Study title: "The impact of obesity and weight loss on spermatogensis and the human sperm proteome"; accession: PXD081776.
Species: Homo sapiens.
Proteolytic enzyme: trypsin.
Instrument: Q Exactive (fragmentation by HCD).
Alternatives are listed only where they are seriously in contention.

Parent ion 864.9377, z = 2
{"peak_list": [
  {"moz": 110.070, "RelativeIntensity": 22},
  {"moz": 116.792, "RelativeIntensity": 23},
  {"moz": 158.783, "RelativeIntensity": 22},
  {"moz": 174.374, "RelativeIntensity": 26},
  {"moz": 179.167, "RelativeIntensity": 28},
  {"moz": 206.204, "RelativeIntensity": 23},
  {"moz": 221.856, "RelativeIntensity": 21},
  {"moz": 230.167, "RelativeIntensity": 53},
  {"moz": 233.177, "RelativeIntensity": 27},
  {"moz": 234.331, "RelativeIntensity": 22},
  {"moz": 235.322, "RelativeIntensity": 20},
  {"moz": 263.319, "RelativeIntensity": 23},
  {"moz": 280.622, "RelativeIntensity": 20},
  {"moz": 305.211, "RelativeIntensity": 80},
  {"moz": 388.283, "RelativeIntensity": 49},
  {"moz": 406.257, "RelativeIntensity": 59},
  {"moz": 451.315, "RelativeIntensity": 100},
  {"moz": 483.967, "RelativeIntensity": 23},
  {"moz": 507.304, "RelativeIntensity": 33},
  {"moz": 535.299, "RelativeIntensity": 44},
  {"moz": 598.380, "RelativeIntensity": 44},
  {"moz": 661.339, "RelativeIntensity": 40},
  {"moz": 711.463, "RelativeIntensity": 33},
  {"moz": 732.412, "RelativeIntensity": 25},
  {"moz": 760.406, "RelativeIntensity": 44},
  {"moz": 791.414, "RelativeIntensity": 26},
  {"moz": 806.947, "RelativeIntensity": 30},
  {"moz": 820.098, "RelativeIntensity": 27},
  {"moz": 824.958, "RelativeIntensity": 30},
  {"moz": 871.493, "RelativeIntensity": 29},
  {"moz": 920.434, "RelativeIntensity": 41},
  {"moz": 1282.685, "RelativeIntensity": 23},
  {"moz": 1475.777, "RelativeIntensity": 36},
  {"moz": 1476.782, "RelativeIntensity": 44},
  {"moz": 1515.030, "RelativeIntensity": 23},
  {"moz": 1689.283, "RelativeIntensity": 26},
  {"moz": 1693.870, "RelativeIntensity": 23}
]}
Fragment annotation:
- 451.315: y1+
- 598.380: y2+
- 711.463: y3+
- 871.493: y4+
- 406.257: b1+
- 535.299: b2+
- 661.339: b4-H3PO4+
- 760.406: b5-H3PO4+
- 920.434: b6-H3PO4+
- 507.304: a2+
- 305.211: whole tag
Suggested sequence: [TMTpro]-TEGS[Phospho]VC[Carbamidomethyl]LFK[TMTpro] (confident)
Mods: a TMTpro tag on the N-terminus, phosphorylation on S4, carbamidomethylation on C6 and a TMTpro tag on K9 | Calculated mass: 1727.8815 Da | Mass error: -11.9 ppm | Explained intensity: 43% | Backbone bonds with an ion: 6 of 8 | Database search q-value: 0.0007